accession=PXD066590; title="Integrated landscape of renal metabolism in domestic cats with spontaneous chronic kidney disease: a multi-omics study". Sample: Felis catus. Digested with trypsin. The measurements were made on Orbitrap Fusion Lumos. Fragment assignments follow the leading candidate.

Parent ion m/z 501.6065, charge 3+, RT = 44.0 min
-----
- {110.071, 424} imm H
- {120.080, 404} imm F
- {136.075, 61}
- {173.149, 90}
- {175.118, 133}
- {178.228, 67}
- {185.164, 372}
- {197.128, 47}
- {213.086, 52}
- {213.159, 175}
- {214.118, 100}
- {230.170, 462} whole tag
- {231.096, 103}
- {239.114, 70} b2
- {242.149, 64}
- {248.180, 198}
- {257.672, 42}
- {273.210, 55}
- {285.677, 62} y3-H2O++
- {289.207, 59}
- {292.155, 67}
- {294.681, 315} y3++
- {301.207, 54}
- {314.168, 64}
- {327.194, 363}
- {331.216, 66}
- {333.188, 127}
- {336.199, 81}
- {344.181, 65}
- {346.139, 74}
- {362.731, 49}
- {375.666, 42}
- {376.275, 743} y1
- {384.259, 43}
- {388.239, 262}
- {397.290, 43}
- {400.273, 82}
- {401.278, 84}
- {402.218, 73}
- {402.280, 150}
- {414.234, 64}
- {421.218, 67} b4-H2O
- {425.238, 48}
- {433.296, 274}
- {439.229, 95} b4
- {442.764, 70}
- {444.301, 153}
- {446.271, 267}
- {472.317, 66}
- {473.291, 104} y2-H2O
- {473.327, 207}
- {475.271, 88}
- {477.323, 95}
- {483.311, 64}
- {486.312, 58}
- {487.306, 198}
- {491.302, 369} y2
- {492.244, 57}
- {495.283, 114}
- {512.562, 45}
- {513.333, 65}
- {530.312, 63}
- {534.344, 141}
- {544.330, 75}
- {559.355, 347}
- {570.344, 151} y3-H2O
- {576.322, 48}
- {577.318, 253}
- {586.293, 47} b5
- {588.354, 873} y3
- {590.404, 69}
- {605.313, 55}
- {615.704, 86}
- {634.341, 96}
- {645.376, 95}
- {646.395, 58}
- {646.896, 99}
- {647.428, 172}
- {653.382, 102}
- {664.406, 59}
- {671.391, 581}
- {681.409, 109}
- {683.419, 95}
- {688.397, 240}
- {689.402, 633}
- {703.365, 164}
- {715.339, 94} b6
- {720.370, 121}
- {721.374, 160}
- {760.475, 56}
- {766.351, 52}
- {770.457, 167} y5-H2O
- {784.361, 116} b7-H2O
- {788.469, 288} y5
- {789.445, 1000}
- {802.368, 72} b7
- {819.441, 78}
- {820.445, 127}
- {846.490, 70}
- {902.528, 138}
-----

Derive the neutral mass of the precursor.
1501.798 Da. Working: subtract the proton mass 1.00728 from the m/z, then multiply by 3.

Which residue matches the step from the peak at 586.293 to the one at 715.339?
The interval measures 129.046 and matches glutamate (E), residue mass 129.043.

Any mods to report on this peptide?
Yes. Modification list: a TMT 6/10/11-plex tag on K11.

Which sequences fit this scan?
HTTVFESLPDK(tmt) (99%)

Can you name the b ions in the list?
b2, b4, b5, b6 and b7.